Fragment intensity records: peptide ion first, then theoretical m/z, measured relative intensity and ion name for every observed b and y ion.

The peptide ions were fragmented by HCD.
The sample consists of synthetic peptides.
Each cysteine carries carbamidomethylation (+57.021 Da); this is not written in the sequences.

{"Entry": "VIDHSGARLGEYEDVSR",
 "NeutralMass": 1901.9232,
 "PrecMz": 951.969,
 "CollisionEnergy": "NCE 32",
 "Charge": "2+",
 "peak_list": [[175.12, 11, "y1+"], [213.16, 1, "b2+"], [262.15, 2, "y2+"], [361.22, 34, "y3+"], [465.25, 2, "b4+"], [476.25, 6, "y4+"], [552.28, 2, "b5+"], [605.29, 1, "y5+"], [676.33, 2, "y12++"], [680.34, 1, "b7+"], [719.85, 3, "y13++"], [768.35, 7, "y6+"], [771.86, 8, "b14++"], [788.38, 100, "y14++"], [821.40, 3, "b15++"], [836.44, 3, "b8+"], [845.89, 2, "y15++"], [954.42, 3, "y8+"], [1006.54, 1, "b10+"], [1067.50, 3, "y9+"], [1135.59, 4, "b11+"], [1427.69, 3, "b13+"], [1542.72, 15, "b14+"], [1641.79, 2, "b15+"], [1728.82, 2, "b16+"]]}

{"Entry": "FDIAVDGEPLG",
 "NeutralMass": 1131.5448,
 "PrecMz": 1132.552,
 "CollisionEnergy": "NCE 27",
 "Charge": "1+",
 "peak_list": [[189.12, 7, "y2+"], [263.10, 7, "b2+"], [286.18, 100, "y3+"], [376.19, 34, "b3+"], [415.22, 4, "y4+"], [447.22, 58, "b4+"], [546.29, 34, "b5+"], [587.27, 8, "y6+"], [661.32, 20, "b6+"], [686.34, 10, "y7+"], [718.34, 13, "b7+"], [757.37, 4, "y8+"], [847.38, 68, "b8+"], [870.46, 1, "y9+"], [944.44, 4, "b9+"], [1057.52, 6, "b10+"]]}

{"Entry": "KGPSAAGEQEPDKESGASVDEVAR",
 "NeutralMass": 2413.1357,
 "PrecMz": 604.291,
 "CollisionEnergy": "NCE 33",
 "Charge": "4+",
 "peak_list": [[175.12, 11, "y1+"], [186.12, 1, "b2+"], [246.16, 13, "y2+"], [344.68, 3, "y6++"], [345.22, 21, "y3+"], [474.27, 31, "y4+"], [512.28, 2, "b6+"], [569.30, 2, "b7+"], [589.29, 100, "y5+"], [688.36, 17, "y6+"], [775.39, 16, "y7+"], [784.86, 5, "b16++"], [820.38, 8, "b17++"], [863.90, 9, "b18++"], [903.45, 16, "y9+"], [913.43, 12, "b19++"], [970.95, 2, "b20++"]]}

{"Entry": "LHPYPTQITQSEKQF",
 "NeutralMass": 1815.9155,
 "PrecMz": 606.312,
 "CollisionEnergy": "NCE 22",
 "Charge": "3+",
 "peak_list": [[166.09, 100, "y1+"], [251.15, 36, "b2+"], [294.14, 12, "y2+"], [419.22, 23, "b7++"], [434.21, 32, "y7++"], [475.76, 46, "b8++"], [490.76, 18, "y8++"], [526.28, 46, "b9++"], [633.83, 17, "b11++"], [638.31, 41, "y5+"], [762.40, 35, "b13++"], [766.37, 29, "y6+"], [783.89, 53, "y13++"], [826.43, 80, "b14++"], [837.43, 55, "b7+"], [867.42, 50, "y7+"], [950.51, 21, "b8+"], [980.50, 15, "y8+"]]}

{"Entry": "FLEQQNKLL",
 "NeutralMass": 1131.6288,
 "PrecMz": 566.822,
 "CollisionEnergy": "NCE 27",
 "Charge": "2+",
 "peak_list": [[132.10, 17, "y1+"], [245.19, 18, "y2+"], [261.16, 57, "b2+"], [308.19, 1, "y5++"], [372.22, 1, "y6++"], [373.28, 7, "y3+"], [390.20, 14, "b3+"], [444.73, 13, "b7++"], [493.29, 5, "y8++"], [501.27, 11, "b8++"], [518.26, 9, "b4+"], [615.38, 13, "y5+"], [646.32, 11, "b5+"], [743.44, 17, "y6+"], [760.36, 12, "b6+"], [872.48, 100, "y7+"], [888.46, 27, "b7+"], [985.57, 14, "y8+"], [1001.54, 16, "b8+"]]}

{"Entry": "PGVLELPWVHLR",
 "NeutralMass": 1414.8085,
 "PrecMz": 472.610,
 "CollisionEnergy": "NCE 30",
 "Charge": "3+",
 "peak_list": [[155.08, 35, "b2+"], [175.12, 10, "y1+"], [213.13, 14, "y3++"], [254.15, 38, "b3+"], [262.67, 6, "y4++"], [288.20, 13, "y2+"], [355.71, 4, "y5++"], [367.23, 13, "b4+"], [404.23, 100, "y6++"], [425.26, 48, "y3+"], [460.78, 16, "y7++"], [496.28, 50, "b5+"], [524.33, 63, "y4+"], [581.84, 9, "y9++"], [609.36, 33, "b6+"], [659.89, 7, "y11++"], [706.41, 12, "b7+"], [710.41, 44, "y5+"], [807.46, 94, "y6+"], [892.49, 4, "b8+"], [920.55, 8, "y7+"], [1049.59, 7, "y8+"]]}

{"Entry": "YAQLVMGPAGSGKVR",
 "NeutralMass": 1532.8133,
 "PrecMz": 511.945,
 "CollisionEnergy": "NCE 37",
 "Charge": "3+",
 "peak_list": [[175.12, 19, "y1+"], [230.16, 1, "y4++"], [235.11, 25, "b2+"], [273.67, 2, "y5++"], [274.19, 3, "y2+"], [302.18, 5, "y6++"], [337.70, 5, "y7++"], [363.17, 29, "b3+"], [386.23, 65, "y8++"], [402.28, 3, "y3+"], [414.74, 72, "y9++"], [459.30, 16, "y4+"], [476.25, 8, "b4+"], [480.26, 31, "y10++"], [529.79, 9, "y11++"], [546.34, 10, "y5+"], [575.32, 3, "b5+"], [586.33, 7, "y12++"], [603.36, 82, "y6+"], [674.39, 60, "y7+"], [763.38, 3, "b7+"], [771.45, 48, "y8+"], [828.47, 100, "y9+"], [959.51, 62, "y10+"], [1058.58, 16, "y11+"], [1171.66, 2, "y12+"]]}

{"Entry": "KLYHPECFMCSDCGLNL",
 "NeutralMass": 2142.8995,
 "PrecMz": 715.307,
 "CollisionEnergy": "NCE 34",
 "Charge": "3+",
 "peak_list": [[132.10, 71, "y1+"], [242.19, 13, "b2+"], [246.14, 84, "y2+"], [384.71, 6, "b6++"], [405.25, 11, "b3+"], [464.72, 17, "b7++"], [538.26, 54, "b8++"], [542.31, 100, "b4+"], [603.78, 56, "b9++"], [683.79, 27, "b10++"], [727.31, 8, "b11++"], [768.40, 15, "b6+"], [784.82, 28, "b12++"], [864.84, 13, "b13++"], [893.35, 21, "b14++"], [1075.50, 25, "b8+"], [1206.54, 25, "b9+"]]}

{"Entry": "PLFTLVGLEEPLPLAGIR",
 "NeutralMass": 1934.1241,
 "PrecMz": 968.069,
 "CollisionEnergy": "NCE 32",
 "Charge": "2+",
 "peak_list": [[175.12, 15, "y1+"], [211.14, 49, "b2+"], [345.22, 7, "y3+"], [358.21, 34, "b3+"], [416.26, 5, "y4+"], [459.26, 27, "b4+"], [572.34, 27, "b5+"], [626.40, 20, "y6+"], [671.41, 14, "b6+"], [728.43, 5, "b7+"], [836.54, 46, "y8+"], [965.58, 26, "y9+"], [1094.62, 38, "y10+"], [1099.60, 6, "b10+"], [1207.70, 20, "y11+"], [1264.73, 100, "y12+"], [1363.79, 42, "y13+"], [1476.88, 14, "y14+"], [1577.93, 15, "y15+"], [1724.99, 7, "y16+"]]}

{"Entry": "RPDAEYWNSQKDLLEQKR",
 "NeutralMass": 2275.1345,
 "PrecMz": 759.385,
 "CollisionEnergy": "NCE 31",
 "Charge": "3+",
 "peak_list": [[175.12, 48, "y1+"], [254.16, 21, "b2+"], [303.21, 7, "y2+"], [369.19, 39, "b3+"], [393.75, 3, "y6++"], [431.27, 24, "y3+"], [440.23, 5, "b4+"], [451.26, 10, "y7++"], [459.71, 8, "b7++"], [515.31, 28, "y8++"], [516.73, 9, "b8++"], [560.25, 10, "b9++"], [569.27, 32, "b5+"], [579.34, 6, "y9++"], [622.85, 27, "y10++"], [673.40, 42, "y5+"], [688.32, 3, "b11++"], [732.33, 73, "b6+"], [745.84, 53, "b12++"], [772.91, 7, "y12++"], [786.48, 55, "y6+"], [802.38, 13, "b13++"], [854.44, 6, "y13++"], [858.92, 2, "b14++"], [901.51, 100, "y7+"], [918.41, 34, "b7+"], [923.44, 2, "b15++"], [954.48, 16, "y15++"], [987.47, 5, "b16++"], [1012.00, 4, "y16++"], [1029.61, 44, "y8+"], [1032.45, 29, "b8+"], [1051.52, 7, "b17++"], [1060.52, 7, "y17++"], [1119.49, 13, "b9+"], [1157.66, 12, "y9+"], [1244.70, 11, "y10+"], [1247.54, 23, "b10+"], [1358.74, 7, "y11+"], [1375.64, 2, "b11+"], [1490.67, 2, "b12+"]]}

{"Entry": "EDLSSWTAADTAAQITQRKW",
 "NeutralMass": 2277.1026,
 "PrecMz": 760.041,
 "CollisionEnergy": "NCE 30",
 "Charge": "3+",
 "peak_list": [[205.10, 2, "y1+"], [245.08, 78, "b2+"], [333.19, 5, "y2+"], [358.16, 19, "b3+"], [359.70, 1, "y5++"], [416.25, 1, "y6++"], [445.19, 7, "b4+"], [480.27, 1, "y7++"], [489.29, 7, "y3+"], [515.79, 3, "y8++"], [532.22, 3, "b5+"], [551.31, 3, "y9++"], [601.84, 12, "y10++"], [617.35, 7, "y4+"], [659.35, 10, "y11++"], [694.87, 30, "y12++"], [718.40, 26, "y5+"], [730.39, 55, "y13++"], [780.91, 100, "y14++"], [831.48, 14, "y6+"], [873.95, 58, "y15++"], [917.47, 61, "y16++"], [959.54, 13, "y7+"], [960.98, 59, "y17++"], [1017.52, 14, "y18++"], [1030.58, 15, "y8+"], [1075.04, 2, "y19++"], [1101.62, 9, "y9+"], [1202.66, 9, "y10+"], [1317.69, 9, "y11+"], [1388.73, 7, "y12+"], [1459.77, 4, "y13+"], [1560.81, 2, "y14+"]]}

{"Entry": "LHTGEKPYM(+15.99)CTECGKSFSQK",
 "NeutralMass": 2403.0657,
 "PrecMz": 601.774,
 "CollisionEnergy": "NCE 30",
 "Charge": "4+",
 "peak_list": [[147.11, 14, "y1+"], [251.15, 87, "b2+"], [352.20, 13, "b3+"], [362.20, 4, "y3+"], [471.23, 11, "y8++"], [509.27, 3, "y4+"], [538.26, 5, "b5+"], [580.25, 6, "y14+++"], [586.27, 16, "y10++"], [596.30, 17, "y5+"], [622.94, 8, "y15+++"], [667.80, 4, "b11++"], [684.97, 18, "y17+++"], [718.65, 100, "y18+++"], [732.32, 7, "b12++"], [764.33, 6, "y19+++"], [781.42, 6, "y7+"], [869.87, 16, "y14++"], [933.91, 4, "y15++"], [941.45, 6, "y8+"]]}